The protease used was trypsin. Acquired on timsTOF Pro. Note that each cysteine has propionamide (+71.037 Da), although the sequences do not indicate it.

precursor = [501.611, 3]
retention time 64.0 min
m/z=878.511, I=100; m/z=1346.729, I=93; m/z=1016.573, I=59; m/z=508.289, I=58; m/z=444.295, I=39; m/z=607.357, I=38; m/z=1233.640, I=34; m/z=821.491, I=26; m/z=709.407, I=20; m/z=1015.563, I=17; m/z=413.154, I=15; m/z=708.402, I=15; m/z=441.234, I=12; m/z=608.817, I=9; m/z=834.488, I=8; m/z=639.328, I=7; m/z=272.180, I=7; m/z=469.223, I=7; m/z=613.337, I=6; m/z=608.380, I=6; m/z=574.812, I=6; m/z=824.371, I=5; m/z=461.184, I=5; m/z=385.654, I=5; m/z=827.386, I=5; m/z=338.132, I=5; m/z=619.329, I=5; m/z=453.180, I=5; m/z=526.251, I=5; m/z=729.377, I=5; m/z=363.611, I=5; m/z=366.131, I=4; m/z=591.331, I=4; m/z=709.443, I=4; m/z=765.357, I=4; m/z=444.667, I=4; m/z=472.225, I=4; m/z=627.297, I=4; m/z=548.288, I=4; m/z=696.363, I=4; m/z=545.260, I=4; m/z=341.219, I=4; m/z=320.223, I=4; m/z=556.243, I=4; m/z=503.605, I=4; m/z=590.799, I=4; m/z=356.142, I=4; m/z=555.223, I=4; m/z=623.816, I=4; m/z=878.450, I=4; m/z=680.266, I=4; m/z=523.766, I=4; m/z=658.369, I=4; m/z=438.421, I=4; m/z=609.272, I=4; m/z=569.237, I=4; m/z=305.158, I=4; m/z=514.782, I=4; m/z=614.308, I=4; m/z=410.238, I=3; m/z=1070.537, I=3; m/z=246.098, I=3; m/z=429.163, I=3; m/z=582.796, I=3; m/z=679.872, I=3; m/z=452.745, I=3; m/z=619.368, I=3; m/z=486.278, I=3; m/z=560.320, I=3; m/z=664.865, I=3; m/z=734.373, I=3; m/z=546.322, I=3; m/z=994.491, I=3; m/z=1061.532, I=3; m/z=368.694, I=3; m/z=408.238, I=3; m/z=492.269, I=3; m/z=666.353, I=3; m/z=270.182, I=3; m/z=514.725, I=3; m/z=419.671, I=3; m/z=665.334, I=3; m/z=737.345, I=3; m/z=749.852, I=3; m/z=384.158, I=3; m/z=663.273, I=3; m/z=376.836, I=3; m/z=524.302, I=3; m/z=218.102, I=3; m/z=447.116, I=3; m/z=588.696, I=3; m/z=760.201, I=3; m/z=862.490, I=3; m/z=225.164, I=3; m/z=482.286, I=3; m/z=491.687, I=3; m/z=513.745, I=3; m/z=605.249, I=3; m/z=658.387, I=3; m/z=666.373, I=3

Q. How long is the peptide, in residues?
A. 14 amino acid residues.

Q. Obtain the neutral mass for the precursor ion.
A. Computed: 1501.811 Da. Method: (m/z − 1.00728) × 3.

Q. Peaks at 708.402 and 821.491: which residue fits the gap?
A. The gap amounts to 113.089; the matching residue is leucine or isoleucine (L/I) at residue mass 113.084.

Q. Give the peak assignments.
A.
444.295 → y4
607.357 → y5
708.402 → y6
821.491 → y7
878.511 → y8
1015.563 → y9
508.289 → y9^2+
1233.640 → y11
1346.729 → y12
270.182 → b3
608.817 → y11-NH3^2+
878.450 → b9-H2O
338.132 → SMH-H2O internal
356.142 → SMH internal
469.223 → LSMH internal

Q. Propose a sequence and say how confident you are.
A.
- GVLSMHGLTYGVIR | secure

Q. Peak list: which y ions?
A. y4, y5, y6, y7, y8, y9, y11 and y12.

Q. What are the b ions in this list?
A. b3.